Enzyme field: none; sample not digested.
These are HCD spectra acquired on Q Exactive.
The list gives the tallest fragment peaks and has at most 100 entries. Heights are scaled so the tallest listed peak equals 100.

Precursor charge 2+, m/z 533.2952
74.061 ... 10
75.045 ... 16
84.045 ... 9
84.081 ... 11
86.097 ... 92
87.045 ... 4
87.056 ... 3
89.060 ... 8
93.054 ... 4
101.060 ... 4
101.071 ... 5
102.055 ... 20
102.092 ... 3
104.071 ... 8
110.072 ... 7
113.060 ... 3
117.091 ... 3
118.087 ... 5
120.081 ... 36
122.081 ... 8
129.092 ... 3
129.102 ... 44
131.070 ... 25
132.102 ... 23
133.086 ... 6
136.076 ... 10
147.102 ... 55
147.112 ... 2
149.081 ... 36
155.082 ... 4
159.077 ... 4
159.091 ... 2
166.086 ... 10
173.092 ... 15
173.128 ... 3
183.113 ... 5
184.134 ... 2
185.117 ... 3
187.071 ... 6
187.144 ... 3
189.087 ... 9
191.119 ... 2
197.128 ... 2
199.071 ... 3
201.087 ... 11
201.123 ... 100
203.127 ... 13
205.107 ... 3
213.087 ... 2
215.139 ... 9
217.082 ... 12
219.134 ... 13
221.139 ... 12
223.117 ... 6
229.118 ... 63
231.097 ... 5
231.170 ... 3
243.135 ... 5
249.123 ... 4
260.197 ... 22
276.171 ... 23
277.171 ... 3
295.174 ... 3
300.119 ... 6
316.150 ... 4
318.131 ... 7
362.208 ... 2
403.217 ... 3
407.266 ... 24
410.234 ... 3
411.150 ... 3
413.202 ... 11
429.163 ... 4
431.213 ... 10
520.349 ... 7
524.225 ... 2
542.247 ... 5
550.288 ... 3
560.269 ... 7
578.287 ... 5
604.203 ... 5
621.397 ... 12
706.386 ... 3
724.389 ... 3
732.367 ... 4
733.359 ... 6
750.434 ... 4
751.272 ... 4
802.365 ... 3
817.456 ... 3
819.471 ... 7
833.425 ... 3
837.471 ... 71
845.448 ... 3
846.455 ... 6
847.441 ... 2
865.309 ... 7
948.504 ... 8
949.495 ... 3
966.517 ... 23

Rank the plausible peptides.
VESETIFKL (0.99)

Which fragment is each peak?
74.061 imm(T); 84.045 imm(E-H2O); 84.081 imm(K-NH3); 86.097 imm(L/I); 102.055 imm(E); 120.081 imm(F); 132.102 y1; 187.144 internal TI-CO; 189.087 internal ES-CO; 197.128 internal TI-H2O; 199.071 internal ES-H2O; 201.123 a2; 213.087 internal ET-H2O; 215.139 internal TI; 217.082 internal ES; 229.118 b2; 231.097 internal ET; 260.197 y2; 276.171 internal FK; 300.119 internal SET-H2O; 316.150 b3; 318.131 internal SET; 362.208 internal TIF; 407.266 y3; 410.234 y7-H2O++; 431.213 internal SETI; 520.349 y4; 621.397 y5; 750.434 y6; 837.471 y7; 948.504 y8-H2O; 949.495 y8-NH3; 966.517 y8